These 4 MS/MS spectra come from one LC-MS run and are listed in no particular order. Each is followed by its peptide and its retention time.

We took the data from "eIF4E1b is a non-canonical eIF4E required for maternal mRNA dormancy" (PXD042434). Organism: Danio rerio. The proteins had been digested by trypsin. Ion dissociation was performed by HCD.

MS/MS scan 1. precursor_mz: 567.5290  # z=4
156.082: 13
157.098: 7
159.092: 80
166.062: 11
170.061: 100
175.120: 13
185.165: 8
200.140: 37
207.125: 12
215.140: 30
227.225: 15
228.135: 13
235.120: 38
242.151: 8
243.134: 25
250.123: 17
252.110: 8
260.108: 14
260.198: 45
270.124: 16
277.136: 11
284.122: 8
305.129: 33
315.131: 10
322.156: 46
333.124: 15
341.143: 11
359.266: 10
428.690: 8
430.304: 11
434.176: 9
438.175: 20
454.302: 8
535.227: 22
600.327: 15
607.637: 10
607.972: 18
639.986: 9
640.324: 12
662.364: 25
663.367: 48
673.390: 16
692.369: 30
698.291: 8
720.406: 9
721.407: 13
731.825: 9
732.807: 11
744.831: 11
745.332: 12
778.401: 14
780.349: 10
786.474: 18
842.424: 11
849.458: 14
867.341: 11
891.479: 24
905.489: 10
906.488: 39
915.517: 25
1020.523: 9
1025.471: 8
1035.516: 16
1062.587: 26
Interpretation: WYPHNADPSHFEINEAVLK, high, 99%
Interpreted peaks:
159.092 → imm. W
322.156 → a2
260.198 → y2
692.369 → y12 2+
1062.587 → y9
915.517 → y8
535.227 → int PHNAD
438.175 → int HNAD
786.474 → y7
607.972 → y16 3+ M+1
673.390 → y6
600.327 → y10 2+
640.324 → y17 3+ M+1
732.807 → b12-NH3 2+
867.341 → b7-NH3
341.143 → b5-NH3 2+
430.304 → y4
842.424 → y15 2+
359.266 → y3
315.131 → int NEA
607.637 → y16 3+
434.176 → b7-NH3 2+
639.986 → y17 3+
Elution time: 74.4 minutes

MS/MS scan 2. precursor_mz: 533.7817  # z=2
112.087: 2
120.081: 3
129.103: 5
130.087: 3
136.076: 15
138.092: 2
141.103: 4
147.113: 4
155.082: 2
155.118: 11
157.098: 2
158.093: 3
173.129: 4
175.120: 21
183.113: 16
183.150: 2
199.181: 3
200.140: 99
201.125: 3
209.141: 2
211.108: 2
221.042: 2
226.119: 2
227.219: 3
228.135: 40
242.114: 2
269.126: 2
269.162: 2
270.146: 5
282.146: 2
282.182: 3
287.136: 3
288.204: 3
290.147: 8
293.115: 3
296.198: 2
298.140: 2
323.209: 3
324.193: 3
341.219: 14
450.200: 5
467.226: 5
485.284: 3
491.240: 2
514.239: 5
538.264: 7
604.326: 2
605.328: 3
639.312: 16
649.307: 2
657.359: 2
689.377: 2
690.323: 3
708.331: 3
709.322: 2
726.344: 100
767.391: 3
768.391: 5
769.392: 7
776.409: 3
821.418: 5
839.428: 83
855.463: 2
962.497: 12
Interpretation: NLISTAYER, high, 99%
Interpreted peaks:
726.344 → y6
200.140 → a2
839.428 → y7
228.135 → b2
175.120 → y1
183.113 → int IS-H2O
639.312 → y5
136.076 → imm. Y
341.219 → b3
538.264 → y4
467.226 → y3
450.200 → y3-NH3
821.418 → y7-H2O
173.129 → int IS-CO
287.136 → y2-NH3
708.331 → y6-H2O
324.193 → b3-NH3
201.125 → int IS
158.093 → y1-NH3
323.209 → b3-H2O
293.115 → int YE
709.322 → y6-NH3
112.087 → imm. R-NH3
211.108 → b2-NH3
Elution time: 51.8 minutes

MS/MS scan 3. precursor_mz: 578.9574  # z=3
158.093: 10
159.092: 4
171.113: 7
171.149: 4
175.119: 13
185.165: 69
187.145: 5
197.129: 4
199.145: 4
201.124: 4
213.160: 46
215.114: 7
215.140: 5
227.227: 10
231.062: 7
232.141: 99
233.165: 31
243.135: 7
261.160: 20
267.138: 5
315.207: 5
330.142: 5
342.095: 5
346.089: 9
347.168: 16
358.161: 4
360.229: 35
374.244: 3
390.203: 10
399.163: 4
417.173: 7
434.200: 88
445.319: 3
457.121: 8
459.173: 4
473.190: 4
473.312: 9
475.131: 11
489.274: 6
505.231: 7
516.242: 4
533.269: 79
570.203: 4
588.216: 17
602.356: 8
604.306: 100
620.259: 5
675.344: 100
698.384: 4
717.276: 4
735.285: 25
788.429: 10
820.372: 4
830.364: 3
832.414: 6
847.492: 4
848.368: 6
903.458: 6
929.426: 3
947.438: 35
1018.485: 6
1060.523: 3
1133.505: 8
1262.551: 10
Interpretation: VIFLEDDDIAAVSDGR, high, 99%
Interpreted peaks:
604.306 → y6
675.344 → y7
232.141 → y2
434.200 → y4
533.269 → y5
185.165 → a2
213.160 → b2
360.229 → b3
947.438 → b8
233.165 → int IF-CO
261.160 → int IF
347.168 → y3
175.119 → y1
475.131 → int EDDD
788.429 → y8
390.203 → int FLE
1262.551 → y12
158.093 → y1-NH3
473.312 → b4
346.089 → int DDD
1133.505 → y11
602.356 → b5
505.231 → int FLED
171.113 → int AV
215.114 → y2-NH3
417.173 → y4-NH3
231.062 → int DD
243.135 → int LE
903.458 → y9
832.414 → b7
1018.485 → y10
215.140 → int LE-CO
330.142 → y3-NH3
267.138 → y5 2+
473.190 → int LEDD
459.173 → int DDDI
516.242 → y5-NH3
358.161 → int LED
374.244 → int IFL
445.319 → a4
929.426 → b8-H2O
1060.523 → b9
Elution time: 94.8 minutes

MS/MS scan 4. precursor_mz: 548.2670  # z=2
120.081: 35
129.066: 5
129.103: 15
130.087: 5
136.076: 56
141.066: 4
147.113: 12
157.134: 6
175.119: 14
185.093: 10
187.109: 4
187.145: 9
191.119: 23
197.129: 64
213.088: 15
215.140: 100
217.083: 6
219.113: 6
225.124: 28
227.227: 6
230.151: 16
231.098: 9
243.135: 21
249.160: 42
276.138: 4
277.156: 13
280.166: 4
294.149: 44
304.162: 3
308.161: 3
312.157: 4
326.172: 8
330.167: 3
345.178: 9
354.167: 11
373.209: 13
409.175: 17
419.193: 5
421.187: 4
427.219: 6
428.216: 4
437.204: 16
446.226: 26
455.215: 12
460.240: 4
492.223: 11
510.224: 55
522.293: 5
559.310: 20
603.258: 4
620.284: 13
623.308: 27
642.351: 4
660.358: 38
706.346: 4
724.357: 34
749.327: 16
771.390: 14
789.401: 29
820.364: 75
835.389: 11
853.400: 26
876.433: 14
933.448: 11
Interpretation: ELETLTDM[Oxidation]K, high, 99%
Interpreted peaks:
215.140 → a2
510.224 → y4
294.149 → y2
660.358 → y6-CH4SO
724.357 → y6
789.401 → y7-CH4SO
225.124 → b2-H2O
623.308 → y5
446.226 → y4-CH4SO
853.400 → y7
243.135 → b2
559.310 → y5-CH4SO
409.175 → y3
230.151 → y2-CH4SO
129.103 → y1-H2O
147.113 → y1
455.215 → b4-H2O
354.167 → b3-H2O
835.389 → y7-H2O
345.178 → y3-CH4SO
130.087 → y1-NH3
312.157 → y5 2+
706.346 → y6-H2O
276.138 → y2-H2O
330.167 → int LTD
Elution time: 42.3 minutes